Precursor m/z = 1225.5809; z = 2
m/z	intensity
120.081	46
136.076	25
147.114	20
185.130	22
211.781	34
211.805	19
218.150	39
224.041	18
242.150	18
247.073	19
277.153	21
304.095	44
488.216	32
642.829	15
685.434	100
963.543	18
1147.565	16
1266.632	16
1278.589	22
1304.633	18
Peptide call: DMGIALEEAELMGEEM(+15.99)PGLSLAK (probable, 85%)
Modified residues: oxidation on M16
Formula: C103H172N24O38S3
Calculated mass: 2449.1427 Da
Species: Bacillus subtilis
Observed mass: 2449.147 Da
Marked peaks: 147.114 y1, 185.130 int. IA, 218.150 y2, 242.150 int. GIA, 247.073 b2, 304.095 b3, 488.216 b5, 685.434 y7, 1147.565 y11, 1278.589 y12

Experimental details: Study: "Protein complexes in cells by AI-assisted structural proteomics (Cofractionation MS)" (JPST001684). The biological source of the sample is Bacillus subtilis subsp. subtilis str. 168. Conditions of this sample: strain: 168. Proteins were subjected to digestion with trypsin. The mass spectrometer was Q Exactive.